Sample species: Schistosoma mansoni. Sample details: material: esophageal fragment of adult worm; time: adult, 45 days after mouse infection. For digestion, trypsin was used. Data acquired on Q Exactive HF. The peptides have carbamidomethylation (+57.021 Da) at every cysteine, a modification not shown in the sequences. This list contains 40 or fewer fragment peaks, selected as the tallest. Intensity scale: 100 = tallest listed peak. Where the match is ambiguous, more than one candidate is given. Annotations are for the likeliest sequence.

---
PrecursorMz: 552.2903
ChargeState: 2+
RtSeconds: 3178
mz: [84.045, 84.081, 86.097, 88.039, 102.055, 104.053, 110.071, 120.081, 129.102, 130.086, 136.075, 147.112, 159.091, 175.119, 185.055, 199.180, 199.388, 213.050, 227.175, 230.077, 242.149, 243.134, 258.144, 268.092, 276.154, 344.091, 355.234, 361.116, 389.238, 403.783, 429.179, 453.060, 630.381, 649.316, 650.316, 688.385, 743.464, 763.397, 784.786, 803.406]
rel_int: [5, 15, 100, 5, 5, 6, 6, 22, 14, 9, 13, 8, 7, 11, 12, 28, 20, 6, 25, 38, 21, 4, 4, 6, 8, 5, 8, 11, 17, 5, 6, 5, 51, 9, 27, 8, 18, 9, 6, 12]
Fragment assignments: 147.112 = y1+, 276.154 = y2+, 389.238 = y3+, 630.381 = y5+, 743.464 = y6+, 230.077 = b2+, 361.116 = b3+, 129.102 = y1-H2O+, 130.086 = y1-NH3+, 258.144 = y2-H2O+, 213.050 = b2-NH3+, 344.091 = b3-NH3+, 88.039 = a1+, 199.180 = internal-IL-CO, 227.175 = internal-IL, 242.149 = internal-LQ, 243.134 = internal-IE, 355.234 = internal-ILQ, 84.045 = imm E-H2O, 84.081 = imm K-NH3, 86.097 = imm L/I, 102.055 = imm E, 104.053 = imm M
Possible peptides: {"DNMILQIEK": "99%"}
PTMs: none | Molecular formula: C47H82N12O16S | Theoretical neutral mass: 1102.5692 Da | Share of listed intensity explained: 69% | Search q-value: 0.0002 | Residues whose order the peaks leave open: D1-N2, L5-Q6